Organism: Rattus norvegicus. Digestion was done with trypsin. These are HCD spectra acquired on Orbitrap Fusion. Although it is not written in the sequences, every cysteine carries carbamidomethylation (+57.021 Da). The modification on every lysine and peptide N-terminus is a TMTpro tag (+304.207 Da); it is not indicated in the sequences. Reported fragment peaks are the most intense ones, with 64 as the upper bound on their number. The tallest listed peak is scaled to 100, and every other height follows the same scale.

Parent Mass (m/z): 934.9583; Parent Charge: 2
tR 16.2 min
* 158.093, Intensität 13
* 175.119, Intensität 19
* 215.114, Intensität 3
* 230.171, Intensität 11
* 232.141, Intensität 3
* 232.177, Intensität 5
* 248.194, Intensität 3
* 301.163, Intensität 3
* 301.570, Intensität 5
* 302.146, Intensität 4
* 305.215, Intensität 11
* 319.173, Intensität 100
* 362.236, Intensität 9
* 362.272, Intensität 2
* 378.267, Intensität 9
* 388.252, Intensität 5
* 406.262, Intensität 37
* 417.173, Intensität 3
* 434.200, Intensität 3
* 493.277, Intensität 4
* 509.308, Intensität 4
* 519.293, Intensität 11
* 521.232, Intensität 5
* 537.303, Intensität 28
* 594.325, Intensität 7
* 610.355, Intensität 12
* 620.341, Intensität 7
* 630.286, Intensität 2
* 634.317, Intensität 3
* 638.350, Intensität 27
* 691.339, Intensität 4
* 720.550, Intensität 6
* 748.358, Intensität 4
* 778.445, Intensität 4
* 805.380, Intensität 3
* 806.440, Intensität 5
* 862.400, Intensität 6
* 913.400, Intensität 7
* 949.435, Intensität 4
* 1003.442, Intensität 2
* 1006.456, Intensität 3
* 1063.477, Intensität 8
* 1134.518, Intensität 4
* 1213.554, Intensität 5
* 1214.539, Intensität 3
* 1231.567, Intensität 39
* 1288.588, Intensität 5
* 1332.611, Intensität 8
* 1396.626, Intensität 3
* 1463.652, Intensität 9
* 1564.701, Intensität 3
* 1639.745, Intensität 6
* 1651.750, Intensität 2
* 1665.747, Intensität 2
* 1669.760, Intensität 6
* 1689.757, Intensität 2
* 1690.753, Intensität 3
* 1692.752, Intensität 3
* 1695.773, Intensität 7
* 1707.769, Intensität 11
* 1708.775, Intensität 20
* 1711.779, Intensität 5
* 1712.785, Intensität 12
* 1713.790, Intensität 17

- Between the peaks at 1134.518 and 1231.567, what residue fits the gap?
  Here the gap is 97.049, a match for proline (P) with its residue mass of 97.053.

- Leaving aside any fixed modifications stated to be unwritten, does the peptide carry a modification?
  None.

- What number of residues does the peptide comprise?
  18 residues in total.

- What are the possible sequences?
  TMTPAGGSGGGGLSDSGR
Confidence: 0.99

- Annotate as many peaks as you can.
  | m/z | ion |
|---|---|
| 158.093 | y1-17 |
| 175.119 | y1 |
| 215.114 | y2-17 |
| 232.141 | y2 |
| 301.163 | y3-18 |
| 302.146 | y3-17 |
| 305.215 | whole tag |
| 319.173 | y3 |
| 378.267 | a1 |
| 406.262 | b1 |
| 417.173 | y4-17 |
| 434.200 | y4 |
| 509.308 | a2 |
| 519.293 | b2-18 |
| 521.232 | y5 |
| 537.303 | b2 |
| 610.355 | a3 |
| 620.341 | b3-18 |
| 634.317 | y6 |
| 638.350 | b3 |
| 691.339 | y7 |
| 748.358 | y8 |
| 778.445 | a5 |
| 805.380 | y9 |
| 806.440 | b5 |
| 862.400 | y10 |
| 949.435 | y11 |
| 1006.456 | y12 |
| 1063.477 | y13 |
| 1134.518 | y14 |
| 1213.554 | y15-18 |
| 1214.539 | y15-17 |
| 1231.567 | y15 |
| 1332.611 | y16 |
| 1463.652 | y17 |